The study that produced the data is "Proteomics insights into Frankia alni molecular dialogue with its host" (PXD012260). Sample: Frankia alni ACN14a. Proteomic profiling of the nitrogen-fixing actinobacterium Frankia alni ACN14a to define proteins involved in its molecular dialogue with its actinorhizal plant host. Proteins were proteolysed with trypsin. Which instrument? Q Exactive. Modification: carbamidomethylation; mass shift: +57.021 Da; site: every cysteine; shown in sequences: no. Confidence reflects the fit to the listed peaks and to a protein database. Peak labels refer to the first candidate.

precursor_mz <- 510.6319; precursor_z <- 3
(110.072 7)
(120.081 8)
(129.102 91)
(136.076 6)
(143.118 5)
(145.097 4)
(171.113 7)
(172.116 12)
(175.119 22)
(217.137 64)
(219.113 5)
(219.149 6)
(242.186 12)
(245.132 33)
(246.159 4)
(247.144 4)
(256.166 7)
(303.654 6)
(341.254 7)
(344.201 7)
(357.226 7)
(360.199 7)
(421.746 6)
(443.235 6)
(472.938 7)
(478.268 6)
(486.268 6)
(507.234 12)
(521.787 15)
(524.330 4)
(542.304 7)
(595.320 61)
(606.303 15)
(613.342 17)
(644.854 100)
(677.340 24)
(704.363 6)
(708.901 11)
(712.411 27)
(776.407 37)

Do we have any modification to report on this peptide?
No modifications to list.

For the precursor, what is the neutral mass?
The value is 1528.874 Da, the product of (m/z − 1.00728) and 3.

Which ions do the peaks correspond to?
y1 +R = 175.12; y6++ = 357.23; y7++ +E = 421.75; y8++ +E = 486.27; y9++ +A = 521.79; y10++ +F = 595.32; y11++ +V = 644.85; y12++ +K = 708.90; y12+++ = 472.94; b2 +LK = 242.19; b3 +V = 341.25; y4-NH3 = 524.33; imm F = 120.08

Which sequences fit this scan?
LKVFAEETAPLRR
Confidence in the match: confident